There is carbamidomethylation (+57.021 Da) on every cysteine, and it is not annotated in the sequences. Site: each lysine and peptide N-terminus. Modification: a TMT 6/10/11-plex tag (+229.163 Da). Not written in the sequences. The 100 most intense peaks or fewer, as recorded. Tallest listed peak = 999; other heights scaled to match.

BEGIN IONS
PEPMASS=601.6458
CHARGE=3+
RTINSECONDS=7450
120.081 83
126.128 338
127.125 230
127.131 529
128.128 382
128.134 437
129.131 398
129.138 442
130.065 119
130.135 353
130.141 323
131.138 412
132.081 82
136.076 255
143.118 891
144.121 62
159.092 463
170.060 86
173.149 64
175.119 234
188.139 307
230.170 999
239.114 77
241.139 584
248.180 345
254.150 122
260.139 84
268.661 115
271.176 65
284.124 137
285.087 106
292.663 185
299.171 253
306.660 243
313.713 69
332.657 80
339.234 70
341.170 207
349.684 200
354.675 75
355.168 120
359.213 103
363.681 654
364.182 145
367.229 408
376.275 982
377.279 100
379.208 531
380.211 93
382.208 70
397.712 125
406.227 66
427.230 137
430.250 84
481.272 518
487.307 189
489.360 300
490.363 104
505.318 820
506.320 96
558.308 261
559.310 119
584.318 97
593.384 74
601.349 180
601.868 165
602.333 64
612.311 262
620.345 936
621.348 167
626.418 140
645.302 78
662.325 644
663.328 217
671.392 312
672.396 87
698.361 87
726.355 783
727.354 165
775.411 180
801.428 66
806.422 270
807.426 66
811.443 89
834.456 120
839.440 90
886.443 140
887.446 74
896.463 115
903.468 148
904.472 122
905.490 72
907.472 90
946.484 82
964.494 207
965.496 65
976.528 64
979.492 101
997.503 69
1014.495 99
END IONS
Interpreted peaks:
ion	m/z
y1 +K	376.28
y2 +E	505.32
y3 +D	620.35
y4 +W	806.42
y5 +T	907.47
y6 +G	964.49
b1 +H	367.23
b2 +N	481.27
b2++	241.14
b3 +M	612.31
b3++	306.66
b4 +N	726.36
b4++	363.68
b5 +I	839.44
b6 +G	896.46
b7 +T	997.50
y2-H2O	487.31
y3-H2O	602.33
y6-H2O	946.48
b4-H2O++	354.68
b4-NH3++	355.17
b7-H2O	979.49
a1	339.23
a3	584.32
a4	698.36
a5	811.44
Imm-W	159.09
tag ion	230.17
tag reporter	126.13
tag reporter	127.13
tag reporter	127.13
tag reporter	128.13
tag reporter	128.13
tag reporter	129.13
tag reporter	129.14
tag reporter	130.14
tag reporter	130.14
tag reporter	131.14
b4++ 13C	364.18
y1 13C	377.28
y2 13C	506.32
y3 13C	621.35
b4 13C	727.35
y4 13C	807.43
y6 13C	965.50
First choice: HNMNIGTWDEK
Match confidence: 99%
Could also be: none
Theoretical neutral mass: 1801.9187 Da; Error: -1.7 ppm; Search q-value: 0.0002; From protein: YTH domain-containing family protein 3 (YTHDF3, Q7Z739); Residues whose order the peaks leave open: none

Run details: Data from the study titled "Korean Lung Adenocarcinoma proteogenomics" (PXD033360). Derived from Homo sapiens. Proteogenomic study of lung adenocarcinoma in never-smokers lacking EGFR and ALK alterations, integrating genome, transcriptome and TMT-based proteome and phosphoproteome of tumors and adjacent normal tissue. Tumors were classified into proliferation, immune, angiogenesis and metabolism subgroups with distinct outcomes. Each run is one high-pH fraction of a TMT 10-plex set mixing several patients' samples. Conditions of this sample: material: lung tissue; clinical group: never-smoker lung adenocarcinoma without EGFR or ALK alteration; extract: tryptic peptides, high-pH reversed-phase fraction, global proteome; fraction: 17. Protease for the digest: trypsin. The mass spectrometer used was Q Exactive, with HCD as the fragmentation method.